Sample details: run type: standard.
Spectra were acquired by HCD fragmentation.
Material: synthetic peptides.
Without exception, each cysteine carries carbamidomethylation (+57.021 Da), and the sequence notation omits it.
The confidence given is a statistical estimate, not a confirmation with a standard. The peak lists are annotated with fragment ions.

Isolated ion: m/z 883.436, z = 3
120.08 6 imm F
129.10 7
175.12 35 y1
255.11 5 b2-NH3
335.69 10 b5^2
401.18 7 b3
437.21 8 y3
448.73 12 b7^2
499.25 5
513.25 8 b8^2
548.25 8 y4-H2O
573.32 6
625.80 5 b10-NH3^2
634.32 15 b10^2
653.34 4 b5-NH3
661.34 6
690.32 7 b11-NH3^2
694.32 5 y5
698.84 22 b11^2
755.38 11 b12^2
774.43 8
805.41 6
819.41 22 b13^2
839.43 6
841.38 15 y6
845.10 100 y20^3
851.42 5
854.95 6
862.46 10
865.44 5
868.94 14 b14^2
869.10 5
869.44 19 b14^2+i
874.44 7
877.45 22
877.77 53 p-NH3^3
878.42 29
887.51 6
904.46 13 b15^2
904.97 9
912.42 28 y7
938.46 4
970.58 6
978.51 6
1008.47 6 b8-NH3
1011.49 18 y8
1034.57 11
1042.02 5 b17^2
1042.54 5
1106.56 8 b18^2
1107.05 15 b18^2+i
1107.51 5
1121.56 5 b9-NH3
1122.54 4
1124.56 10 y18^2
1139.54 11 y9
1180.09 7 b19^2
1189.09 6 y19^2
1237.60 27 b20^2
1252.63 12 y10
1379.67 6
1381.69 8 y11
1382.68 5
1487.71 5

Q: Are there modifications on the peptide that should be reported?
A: No, nothing to report.

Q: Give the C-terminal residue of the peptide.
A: Arginine, R.

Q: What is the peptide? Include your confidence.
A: DRELRPEEIEELQVAFQEFDR
Assignment confidence: 0.99
Lower-ranked matches: none in contention